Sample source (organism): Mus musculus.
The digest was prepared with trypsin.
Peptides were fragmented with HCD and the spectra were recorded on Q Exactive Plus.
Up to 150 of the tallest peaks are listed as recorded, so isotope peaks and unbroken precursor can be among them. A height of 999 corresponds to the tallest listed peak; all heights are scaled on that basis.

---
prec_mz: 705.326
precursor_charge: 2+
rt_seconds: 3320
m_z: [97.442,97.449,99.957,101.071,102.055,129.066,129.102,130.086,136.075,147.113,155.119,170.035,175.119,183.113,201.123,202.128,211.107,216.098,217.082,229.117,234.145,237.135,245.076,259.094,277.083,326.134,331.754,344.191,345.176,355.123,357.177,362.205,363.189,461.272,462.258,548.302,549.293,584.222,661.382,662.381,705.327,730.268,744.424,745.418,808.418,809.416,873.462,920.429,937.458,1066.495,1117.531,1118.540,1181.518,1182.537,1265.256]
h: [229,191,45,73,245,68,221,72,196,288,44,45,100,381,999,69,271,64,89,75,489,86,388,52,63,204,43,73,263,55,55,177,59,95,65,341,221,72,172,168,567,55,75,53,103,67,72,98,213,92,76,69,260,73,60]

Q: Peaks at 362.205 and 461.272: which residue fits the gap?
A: The step is 99.067; valine (V) has residue mass 99.068 and matches it.

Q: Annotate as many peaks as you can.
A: 201.123: a2, 705.327: precursor++, 234.145: y2, 245.076: internal-DE, 548.302: y5, 147.113: y1, 211.107: b2-H2O, 345.176: y3-NH3, 1181.518: y10, 102.055: a1, 129.102: y1-H2O, 937.458: y8, 326.134: b3-H2O, 362.205: y3, 661.382: y6, 808.418: y7, 920.429: y8-NH3, 461.272: y4, 1066.495: y9, 217.082: internal-DE-CO, 1117.531: y10-CH4SO, 744.424: y7-CH4SO, 229.117: b2, 101.071: Imm-Q, 344.191: y3-H2O, 873.462: y8-CH4SO, 130.086: y1-NH3, 584.222: b5-H2O, 202.128: a2 isotope, 1118.540: y10-CH4SO isotope, 809.416: y7 isotope, 216.098: internal-QS, 277.083: internal-Q(deam)M(ox)

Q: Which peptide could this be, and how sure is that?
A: EVDEQ(deam)M(ox)LSVQSK, probability 0.99